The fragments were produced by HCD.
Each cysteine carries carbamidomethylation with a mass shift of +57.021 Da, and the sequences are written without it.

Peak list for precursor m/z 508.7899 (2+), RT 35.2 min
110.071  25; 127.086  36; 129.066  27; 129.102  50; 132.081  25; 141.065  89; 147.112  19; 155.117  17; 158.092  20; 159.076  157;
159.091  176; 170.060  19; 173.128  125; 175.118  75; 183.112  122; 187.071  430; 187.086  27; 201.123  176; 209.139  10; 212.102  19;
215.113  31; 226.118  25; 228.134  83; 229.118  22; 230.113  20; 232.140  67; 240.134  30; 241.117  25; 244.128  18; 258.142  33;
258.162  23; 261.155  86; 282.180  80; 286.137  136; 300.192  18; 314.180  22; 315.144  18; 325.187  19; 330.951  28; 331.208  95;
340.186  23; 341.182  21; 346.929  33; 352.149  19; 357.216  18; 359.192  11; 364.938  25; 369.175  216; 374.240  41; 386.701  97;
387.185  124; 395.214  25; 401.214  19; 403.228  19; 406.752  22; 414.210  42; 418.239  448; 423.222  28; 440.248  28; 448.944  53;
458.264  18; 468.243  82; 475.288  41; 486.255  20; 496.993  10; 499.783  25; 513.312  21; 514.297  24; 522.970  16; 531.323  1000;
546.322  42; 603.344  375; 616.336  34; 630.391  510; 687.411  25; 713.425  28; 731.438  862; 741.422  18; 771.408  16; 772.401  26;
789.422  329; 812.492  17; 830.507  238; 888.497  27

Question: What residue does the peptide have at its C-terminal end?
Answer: The residue is arginine (R).

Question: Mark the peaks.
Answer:
175.118 → y1 +R
232.140 → y2 +G
331.208 → y3 +V
418.239 → y4 +S
531.323 → y5 +L
630.391 → y6 +V
731.438 → y7 +T
830.507 → y8 +V
187.071 → b2 +GE
286.137 → b3 +V
387.185 → b4 +T
486.255 → b5 +V
158.092 → y1-NH3
215.113 → y2-NH3
314.180 → y3-NH3
401.214 → y4-NH3
513.312 → y5-H2O
514.297 → y5-NH3
713.425 → y7-H2O
357.216 → y7-H2O²⁺
812.492 → y8-H2O
406.752 → y8-H2O²⁺
369.175 → b4-H2O
468.243 → b5-H2O
159.076 → a2
258.142 → a3
359.192 → a4
499.783 → p-H2O²⁺
173.128 → internal VT-CO
183.112 → internal VT-H2O
201.123 → internal VT
226.118 → internal SVG-H2O
229.118 → internal EV
244.128 → internal SVG
282.180 → internal VTV-H2O
300.192 → internal VTV

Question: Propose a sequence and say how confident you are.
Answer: GEVTVLSVGR
Assignment confidence: high, 99%

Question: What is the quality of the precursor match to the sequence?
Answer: Theoretical m/z = 508.7904, thus error = -0.9 ppm.

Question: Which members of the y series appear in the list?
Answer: y1, y2, y3, y4, y5, y6, y7 and y8.